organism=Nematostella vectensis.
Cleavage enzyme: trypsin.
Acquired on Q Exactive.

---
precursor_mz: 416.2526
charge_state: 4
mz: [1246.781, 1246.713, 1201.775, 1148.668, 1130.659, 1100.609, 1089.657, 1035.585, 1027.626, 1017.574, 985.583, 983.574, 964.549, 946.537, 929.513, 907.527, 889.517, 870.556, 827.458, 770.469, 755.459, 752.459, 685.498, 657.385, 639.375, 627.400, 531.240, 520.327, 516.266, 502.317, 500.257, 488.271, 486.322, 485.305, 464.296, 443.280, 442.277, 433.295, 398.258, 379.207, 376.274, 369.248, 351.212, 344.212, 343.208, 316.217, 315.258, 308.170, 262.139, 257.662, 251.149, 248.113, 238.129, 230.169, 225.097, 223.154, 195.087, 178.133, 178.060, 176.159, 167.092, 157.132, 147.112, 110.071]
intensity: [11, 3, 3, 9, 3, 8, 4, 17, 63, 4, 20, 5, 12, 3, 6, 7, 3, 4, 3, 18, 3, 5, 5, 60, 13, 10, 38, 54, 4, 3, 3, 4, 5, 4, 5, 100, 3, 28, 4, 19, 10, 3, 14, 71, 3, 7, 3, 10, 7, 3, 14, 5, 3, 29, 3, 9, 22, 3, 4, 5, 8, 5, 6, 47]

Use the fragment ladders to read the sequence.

From precursor m/z 416.2526 and charge 4+, the neutral mass comes to 1660.981 Da.

The y series goes from the C-terminus, and its starting value is water plus a proton (19.018):
y1 376.274: +357.256 = K(+229.16)
y2 433.295: +57.021 = G
y3 520.327: +87.032 = S
y4 657.385: +137.058 = H
y5 770.469: +113.084 = L/I
y6 907.527: +137.058 = H
y7 964.549: +57.022 = G
y8 1035.585: +71.036 = A
y9 1148.668: +113.083 = L/I
MH+ exceeds the last y ion by 513.32, corresponding to a gap that may be Q + R, after taking off the terminal +229.16 (this step gives no order)

b-ion series, N-terminus onward, starting at 1.007 (a proton):
b1 344.212: +343.205 = N with the terminal +229.16
b2 443.280: +99.068 = V
b4 627.400: +184.120 = a gap that may be A + L/I (this step gives no order)
b 755.459: +128.059 = a gap that may be Q, or A + G (this step gives no order)

Between the cleavages of b 443.280 and y 1148.668, by the precursor mass: 71.05 = A

Matched peptide: [+229.1629]-NVALAGHLHSGK[+229.1629]. Calculated mass: 1660.978 Da. The masses do not tell L from I, so that choice is not read from the ladders.

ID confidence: 0.99
Peak labels: y1 376.274, y2 433.295, y3 520.327, y4 657.385, y5 770.469, y6 907.527, y7 964.549, y8 1035.585, y9 1148.668, b1 344.212, b2 443.280, b4 627.400, b6 755.459, y3-H2O 502.317, y4-H2O 639.375, y5-H2O 752.459, y6-H2O 889.517, y7-H2O 946.537, y8-H2O 1017.574, y9-H2O 1130.659, a1 316.217, a3 486.322, int. GH-CO 167.092, int. GH 195.087, int. HL-CO 223.154, int. HS 225.097, int. HL 251.149, int. GHL 308.170, int. LAGH 379.207, H immonium 110.071, intact tag 230.169